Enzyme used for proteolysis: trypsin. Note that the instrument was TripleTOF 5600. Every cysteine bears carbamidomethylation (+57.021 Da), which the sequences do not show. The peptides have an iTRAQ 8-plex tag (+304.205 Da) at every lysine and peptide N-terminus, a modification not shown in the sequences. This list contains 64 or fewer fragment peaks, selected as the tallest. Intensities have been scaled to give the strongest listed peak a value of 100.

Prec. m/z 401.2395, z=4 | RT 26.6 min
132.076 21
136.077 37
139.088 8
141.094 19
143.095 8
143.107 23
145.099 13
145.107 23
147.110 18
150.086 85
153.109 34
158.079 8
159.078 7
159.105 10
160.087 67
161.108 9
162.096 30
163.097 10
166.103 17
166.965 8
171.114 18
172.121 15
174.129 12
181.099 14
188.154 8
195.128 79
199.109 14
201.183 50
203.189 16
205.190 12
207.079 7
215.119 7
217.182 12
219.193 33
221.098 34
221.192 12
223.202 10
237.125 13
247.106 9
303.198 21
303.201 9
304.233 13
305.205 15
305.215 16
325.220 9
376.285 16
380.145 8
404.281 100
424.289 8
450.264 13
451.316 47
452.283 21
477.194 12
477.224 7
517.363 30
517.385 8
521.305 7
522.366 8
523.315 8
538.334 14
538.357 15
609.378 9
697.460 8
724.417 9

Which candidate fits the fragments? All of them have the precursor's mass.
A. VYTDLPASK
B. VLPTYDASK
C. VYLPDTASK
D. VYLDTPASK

Select B (VLPTYDASK). Matches (b and y ions) = 4 for A, 6 for B, 4 for C and 4 for D.

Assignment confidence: 99%
Fragment annotation: y(1) = 451.32, y(2) = 538.36, y(3) = 609.38, y(4) = 724.42, b(1) = 404.28, b(2) = 517.36, b(4)-H2O = 697.46, a(1) = 376.29, internal-TYD = 380.15, internal-PTYD = 477.19, imm. Y = 136.08